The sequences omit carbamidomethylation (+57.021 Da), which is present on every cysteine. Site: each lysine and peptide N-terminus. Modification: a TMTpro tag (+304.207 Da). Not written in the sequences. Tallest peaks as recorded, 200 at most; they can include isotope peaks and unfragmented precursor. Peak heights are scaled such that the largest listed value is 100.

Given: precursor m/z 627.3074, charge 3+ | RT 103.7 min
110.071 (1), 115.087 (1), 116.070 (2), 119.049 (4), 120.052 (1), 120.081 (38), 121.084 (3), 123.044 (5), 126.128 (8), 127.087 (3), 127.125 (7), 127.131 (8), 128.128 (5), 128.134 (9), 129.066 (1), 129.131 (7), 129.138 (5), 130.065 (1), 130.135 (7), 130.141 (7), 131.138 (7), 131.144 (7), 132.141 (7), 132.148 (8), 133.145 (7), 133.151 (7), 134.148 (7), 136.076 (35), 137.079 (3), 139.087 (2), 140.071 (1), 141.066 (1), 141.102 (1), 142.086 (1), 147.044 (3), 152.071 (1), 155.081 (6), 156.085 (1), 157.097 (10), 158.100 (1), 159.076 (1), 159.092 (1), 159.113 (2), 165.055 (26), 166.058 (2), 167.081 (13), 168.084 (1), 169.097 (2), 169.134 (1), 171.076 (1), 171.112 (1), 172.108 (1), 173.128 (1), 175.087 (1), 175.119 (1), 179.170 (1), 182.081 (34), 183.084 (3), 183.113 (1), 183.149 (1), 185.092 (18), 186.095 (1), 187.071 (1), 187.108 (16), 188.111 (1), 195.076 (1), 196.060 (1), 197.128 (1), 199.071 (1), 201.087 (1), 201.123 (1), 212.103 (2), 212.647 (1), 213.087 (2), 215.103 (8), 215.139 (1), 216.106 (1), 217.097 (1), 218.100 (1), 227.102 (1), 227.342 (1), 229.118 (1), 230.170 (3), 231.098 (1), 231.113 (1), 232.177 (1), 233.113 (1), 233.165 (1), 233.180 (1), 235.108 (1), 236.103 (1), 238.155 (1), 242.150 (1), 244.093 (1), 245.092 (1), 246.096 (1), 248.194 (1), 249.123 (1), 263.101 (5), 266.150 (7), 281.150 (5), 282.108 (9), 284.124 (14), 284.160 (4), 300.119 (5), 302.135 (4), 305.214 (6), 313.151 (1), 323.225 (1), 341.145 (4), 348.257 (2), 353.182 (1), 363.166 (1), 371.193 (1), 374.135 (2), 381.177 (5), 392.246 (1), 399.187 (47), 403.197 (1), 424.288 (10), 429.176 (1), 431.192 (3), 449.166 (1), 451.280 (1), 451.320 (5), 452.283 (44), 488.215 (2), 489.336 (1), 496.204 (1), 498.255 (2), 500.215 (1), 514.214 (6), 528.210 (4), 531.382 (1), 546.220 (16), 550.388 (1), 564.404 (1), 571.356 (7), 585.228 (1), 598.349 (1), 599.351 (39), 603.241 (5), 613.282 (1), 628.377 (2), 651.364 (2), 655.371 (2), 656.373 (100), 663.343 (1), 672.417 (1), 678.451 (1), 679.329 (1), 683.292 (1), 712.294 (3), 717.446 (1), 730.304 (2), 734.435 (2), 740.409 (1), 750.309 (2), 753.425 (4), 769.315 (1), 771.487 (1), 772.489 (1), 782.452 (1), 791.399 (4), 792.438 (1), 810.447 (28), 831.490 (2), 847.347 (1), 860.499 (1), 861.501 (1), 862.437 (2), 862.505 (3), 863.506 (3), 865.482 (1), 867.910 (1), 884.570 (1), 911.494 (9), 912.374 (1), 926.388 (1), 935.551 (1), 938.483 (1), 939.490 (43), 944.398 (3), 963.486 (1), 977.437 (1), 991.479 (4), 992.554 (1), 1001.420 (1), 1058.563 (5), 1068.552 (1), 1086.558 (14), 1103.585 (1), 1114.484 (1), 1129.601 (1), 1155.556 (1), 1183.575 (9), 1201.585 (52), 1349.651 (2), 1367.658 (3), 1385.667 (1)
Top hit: FFGPGEFDPSVDVY
Conf.: near certain
Theoretical neutral mass: 1878.9001 Da
Intensity explained: 82%
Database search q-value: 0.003
Identified fragments:
b3: 656.373
b8: 1201.585
int(DPSV): 399.187
b1: 452.283
b6: 939.490
b2: 599.351
immonium F: 120.081
immonium Y: 136.076
y1: 182.081
b5: 810.447
int(PS): 185.092
int(PGEFD): 546.220
int(SV): 187.108
int(PGE): 284.124
b7: 1086.558
int(PS-H2O): 167.081
int(PS-CO): 157.097
a1: 424.288
int(DPS-H2O): 282.108
b8-H2O: 1183.575
a6: 911.494
tag reporter: 128.134
int(VD): 215.103
tag reporter: 127.131
tag reporter: 132.148
tag reporter: 126.128
tag reporter: 130.141
tag reporter: 133.145
tag reporter: 129.131
a2: 571.356
tag reporter: 133.151
tag reporter: 130.135
tag reporter: 127.125
int(PSV-H2O): 266.150
tag reporter: 134.148
tag reporter: 131.144
tag reporter: 131.138
tag reporter: 132.141
int(GP): 155.081
tag ion: 305.214
y2: 281.150
int(DPS): 300.119
tag reporter: 129.138
tag reporter: 128.128
int(FD): 263.101
a7: 1058.563
int(PSV): 284.160
int(SVD): 302.135
b4: 753.425
int(GPGE): 341.145
int(GP-CO): 127.087
immonium F+i: 121.084
b10-H2O: 1367.658
y1+i: 183.084
immonium Y+i: 137.079
int(PGEF): 431.192
int(DP): 213.087
int(GPG): 212.103
int(SV-CO): 159.113
int(PSVDV): 498.255
int(SV-H2O): 169.097
a5: 782.452
b5-H2O: 792.438
int(PS)+i: 186.095
int(GE): 187.071
int(GEFD): 449.166
int(SV)+i: 188.111
y6: 679.329
int(FD-CO): 235.108
int(PS-H2O)+i: 168.084
b7-H2O: 1068.552
int(PS-CO)+i: 158.100
int(VD)+i: 216.106
b10: 1385.667
int(GE-CO): 159.076
int(GP)+i: 156.085

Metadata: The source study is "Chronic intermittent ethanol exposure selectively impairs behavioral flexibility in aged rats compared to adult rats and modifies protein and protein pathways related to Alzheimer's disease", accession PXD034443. The sample is from Rattus norvegicus. Conditions of this sample: material: hippocampus; time: young adult (8 weeks old at start); tmt mix: ethanol gavage and water gavage rats; fraction: 23. Protein digestion was performed with trypsin. Note that the instrument was Q Exactive HF.